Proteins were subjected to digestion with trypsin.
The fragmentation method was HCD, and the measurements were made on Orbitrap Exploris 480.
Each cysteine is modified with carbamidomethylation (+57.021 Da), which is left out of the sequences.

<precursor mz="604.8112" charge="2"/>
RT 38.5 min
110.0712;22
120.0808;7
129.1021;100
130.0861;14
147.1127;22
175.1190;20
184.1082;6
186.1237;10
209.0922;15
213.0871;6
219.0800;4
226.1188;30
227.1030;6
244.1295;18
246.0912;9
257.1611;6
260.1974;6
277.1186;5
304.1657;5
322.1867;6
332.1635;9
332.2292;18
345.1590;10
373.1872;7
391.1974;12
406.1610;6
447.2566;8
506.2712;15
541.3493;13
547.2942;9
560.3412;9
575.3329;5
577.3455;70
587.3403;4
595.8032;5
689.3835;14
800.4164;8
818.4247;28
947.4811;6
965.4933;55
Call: DKFEELDGKK
How sure: near certain
PTMs: none
Elemental formula: C53H85N13O19
Theoretical neutral mass: 1207.6085 Da
Precursor mass error: -0.5 ppm
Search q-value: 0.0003
Order taken from the database: G8-K9
Annotation: F immonium at 120.0808, y1-H2O+ at 129.1021, y1-NH3+ at 130.0861, y1+ at 147.1127, int. GK at 186.1237, b2-H2O+ at 226.1188, b2-NH3+ at 227.1030, b2+ at 244.1295, int. FE at 277.1186, y3+ at 332.2292, b3-H2O+ at 373.1872, b3+ at 391.1974, int. FEE at 406.1610, y4+ at 447.2566, y9++ at 547.2942, y5+ at 560.3412, p-H2O++ at 595.8032, y6+ at 689.3835, y7-H2O+ at 800.4164, y7+ at 818.4247, y8-H2O+ at 947.4811, y8+ at 965.4933